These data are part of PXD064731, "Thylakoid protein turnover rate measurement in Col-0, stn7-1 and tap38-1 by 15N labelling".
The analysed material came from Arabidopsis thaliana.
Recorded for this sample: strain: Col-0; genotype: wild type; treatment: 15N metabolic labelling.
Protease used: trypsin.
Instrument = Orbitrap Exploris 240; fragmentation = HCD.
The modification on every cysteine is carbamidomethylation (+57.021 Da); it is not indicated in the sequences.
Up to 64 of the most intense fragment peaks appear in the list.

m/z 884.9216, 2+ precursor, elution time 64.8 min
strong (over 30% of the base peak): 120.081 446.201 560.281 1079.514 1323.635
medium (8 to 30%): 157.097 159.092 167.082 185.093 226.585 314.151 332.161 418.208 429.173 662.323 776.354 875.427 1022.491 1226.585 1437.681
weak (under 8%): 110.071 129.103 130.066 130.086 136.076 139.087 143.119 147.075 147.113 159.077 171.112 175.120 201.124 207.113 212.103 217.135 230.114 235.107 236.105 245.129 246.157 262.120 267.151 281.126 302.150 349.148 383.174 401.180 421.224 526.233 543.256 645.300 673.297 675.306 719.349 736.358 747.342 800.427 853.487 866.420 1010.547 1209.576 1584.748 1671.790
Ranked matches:
  PSFNPFGFVTDNPSSR - 99%
Modified residues: none
Monoisotopic mass: 1767.8216 Da
Precursor error: +4.0 ppm
Share of listed intensity explained: 82%
Bond coverage: 12 of 15
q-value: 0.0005
Termini: one end was not made by the enzyme
Order taken from the database: N12-S15
Ion assignments:
120.081,immonium F
157.097,a2
167.082,b2-H2O
175.120,y1
185.093,b2
201.124,internal-VT
207.113,internal-SF-CO
212.103,internal-NP
217.135,internal-PF-CO
235.107,internal-SF
245.129,internal-PF
262.120,internal-FN
302.150,internal-PFG
314.151,b3-H2O
332.161,b3
418.208,a4
429.173,b4-NH3
446.201,b4
526.233,b5-NH3
543.256,b5
560.281,y5
662.323,y12++
673.297,b6-NH3
675.306,y6
719.349,y13++
747.342,b7
776.354,y7
875.427,y8
1022.491,y9
1079.514,y10
1226.585,y11
1323.635,y12
1437.681,y13
1584.748,y14
1671.790,y15